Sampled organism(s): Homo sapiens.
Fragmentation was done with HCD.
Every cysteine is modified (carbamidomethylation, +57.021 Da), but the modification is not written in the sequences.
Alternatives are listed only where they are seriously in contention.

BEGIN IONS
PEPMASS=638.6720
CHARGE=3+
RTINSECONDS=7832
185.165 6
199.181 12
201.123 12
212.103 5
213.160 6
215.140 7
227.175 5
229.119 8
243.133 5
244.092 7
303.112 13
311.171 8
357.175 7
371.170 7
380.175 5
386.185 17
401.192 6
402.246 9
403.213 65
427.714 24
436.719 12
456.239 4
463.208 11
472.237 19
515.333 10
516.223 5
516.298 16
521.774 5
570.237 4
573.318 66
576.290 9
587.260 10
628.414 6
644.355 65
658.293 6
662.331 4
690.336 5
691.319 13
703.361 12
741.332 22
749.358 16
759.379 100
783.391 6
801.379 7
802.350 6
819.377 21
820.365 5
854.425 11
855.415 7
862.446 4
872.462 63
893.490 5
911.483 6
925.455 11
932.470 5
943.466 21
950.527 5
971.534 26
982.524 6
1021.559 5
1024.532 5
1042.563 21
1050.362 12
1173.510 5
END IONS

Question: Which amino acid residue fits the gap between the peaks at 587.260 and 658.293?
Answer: A residue mass of 71.037, that of alanine (A), matches the observed gap of 71.033.

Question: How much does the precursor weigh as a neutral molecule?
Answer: M = (m/z − 1.00728) × 3 = 1912.994 Da.

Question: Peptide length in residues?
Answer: 19 residues.

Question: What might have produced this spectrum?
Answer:
#1 AACVNAATLAVLDAGIPMR: very high

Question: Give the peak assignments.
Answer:
- y3, 403.213
- y4, 516.298
- y5, 573.318
- y6, 644.355
- y7, 759.379
- y8, 872.462
- y9, 971.534
- y10, 1042.563
- b3, 303.112
- b5, 516.223
- b6, 587.260
- b7, 658.293
- b10, 943.466
- y3-17, 386.185
- b6-17, 570.237
- b8-18, 741.332
- b9-18, 854.425
- b10-18, 925.455
- b11-18, 1024.532
- internal VL-28, 185.165
- internal LD-28, 201.123
- internal VL, 213.160
- internal TL, 215.140
- internal LD, 229.119
- internal DAG, 244.092
- internal LDAG, 357.175